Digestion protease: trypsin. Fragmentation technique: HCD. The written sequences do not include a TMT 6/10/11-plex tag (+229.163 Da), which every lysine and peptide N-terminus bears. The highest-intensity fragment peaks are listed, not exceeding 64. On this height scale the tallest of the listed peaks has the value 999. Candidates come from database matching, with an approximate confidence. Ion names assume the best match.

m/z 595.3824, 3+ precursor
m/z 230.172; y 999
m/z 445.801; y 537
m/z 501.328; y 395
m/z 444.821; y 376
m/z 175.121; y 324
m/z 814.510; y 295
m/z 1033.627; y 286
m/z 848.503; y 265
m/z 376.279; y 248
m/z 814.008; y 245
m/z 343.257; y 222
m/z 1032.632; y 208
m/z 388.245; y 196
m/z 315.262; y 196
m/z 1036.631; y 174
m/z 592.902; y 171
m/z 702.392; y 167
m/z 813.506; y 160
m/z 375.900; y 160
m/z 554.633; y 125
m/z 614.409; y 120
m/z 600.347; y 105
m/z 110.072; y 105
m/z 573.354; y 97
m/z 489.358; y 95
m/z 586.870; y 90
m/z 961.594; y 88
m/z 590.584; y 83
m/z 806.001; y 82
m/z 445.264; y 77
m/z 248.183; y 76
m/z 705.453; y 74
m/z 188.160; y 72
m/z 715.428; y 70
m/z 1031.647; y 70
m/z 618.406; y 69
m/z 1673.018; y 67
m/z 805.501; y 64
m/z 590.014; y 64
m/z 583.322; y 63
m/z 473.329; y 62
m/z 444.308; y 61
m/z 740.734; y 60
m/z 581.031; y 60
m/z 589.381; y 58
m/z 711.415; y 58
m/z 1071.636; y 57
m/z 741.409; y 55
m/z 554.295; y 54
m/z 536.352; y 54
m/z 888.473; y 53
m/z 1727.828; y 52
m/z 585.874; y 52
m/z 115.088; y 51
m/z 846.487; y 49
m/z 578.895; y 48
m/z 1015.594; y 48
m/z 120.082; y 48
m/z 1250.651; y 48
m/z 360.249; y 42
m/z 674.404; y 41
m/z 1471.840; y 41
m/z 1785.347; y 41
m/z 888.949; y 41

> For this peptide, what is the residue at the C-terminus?
R = arginine.

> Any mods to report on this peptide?
No, none to report.

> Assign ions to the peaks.
175.121 [y1], 600.347 [y5], 1071.636 [y7], 585.874 [y8++], 388.245 [b2], 501.328 [b3], 614.409 [b4], 592.902 [b7++], 705.453 [b9++], 805.501 [b11++], 583.322 [y5-NH3], 360.249 [a2], 473.329 [a3], 589.381 [parent-H2O+++], 230.172 [tag ion], 806.001 [b11++ iso1]

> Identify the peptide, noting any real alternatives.
GTLIVNKPQSLR
Est. probability: 0.99

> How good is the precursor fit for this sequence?
Expected m/z 595.3768; deviation +9.4 ppm.

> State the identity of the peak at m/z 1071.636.
The peak at m/z 1071.636 is assigned to y7, which represents the last 7 residues (NKPQSLR), charge 1+.